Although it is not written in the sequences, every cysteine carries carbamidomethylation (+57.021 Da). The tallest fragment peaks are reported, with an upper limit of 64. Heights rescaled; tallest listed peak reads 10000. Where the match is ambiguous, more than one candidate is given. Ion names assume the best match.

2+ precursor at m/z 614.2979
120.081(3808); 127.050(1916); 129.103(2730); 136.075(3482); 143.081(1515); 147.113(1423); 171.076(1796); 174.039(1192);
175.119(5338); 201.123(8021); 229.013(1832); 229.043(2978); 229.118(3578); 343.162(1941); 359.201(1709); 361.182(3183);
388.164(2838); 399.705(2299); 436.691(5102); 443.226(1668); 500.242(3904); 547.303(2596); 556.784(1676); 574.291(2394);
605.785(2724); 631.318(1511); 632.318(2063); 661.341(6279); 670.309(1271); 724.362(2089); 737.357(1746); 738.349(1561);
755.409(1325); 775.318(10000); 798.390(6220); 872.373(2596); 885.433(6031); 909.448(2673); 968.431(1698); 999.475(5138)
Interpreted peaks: {"a_2": 201.123, "y_5": 661.341, "y_7": 885.433, "y_1": 175.119, "y_8": 999.475, "y_8^2": 500.242, "b_2": 229.118, "int. NCL": 388.164, "precursor-17^2": 605.785, "y_4": 547.303, "y_6^2": 399.705, "b_3": 343.162, "y_9^2": 556.784, "y_7^2": 443.226}
Interpretation: DLNSHNCLVR (prob. 0.99)
Mods: only the fixed ones; Formula: C49H82N18O17S; Source protein: LIM domain kinase 1 (LIMK1, P53667); Species: Homo sapiens; Neutral mass: 1226.581 Da; Residues the ladder does not order: C7-V9
Another precursor seems to contribute: KGQPGYPSSAEYSQPSR, 3+, precursor 613.63. Ions: y_3 359.201, y_5 574.291, b_6 631.318, y_6 737.357

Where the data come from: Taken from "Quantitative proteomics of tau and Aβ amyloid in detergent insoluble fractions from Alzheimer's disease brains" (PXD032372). Biological source: Homo sapiens. The sample: material: frontal cortex; clinical group: Alzheimer's disease. The proteins underwent trypsin digestion. Spectra from Orbitrap Eclipse, fragmentation method HCD.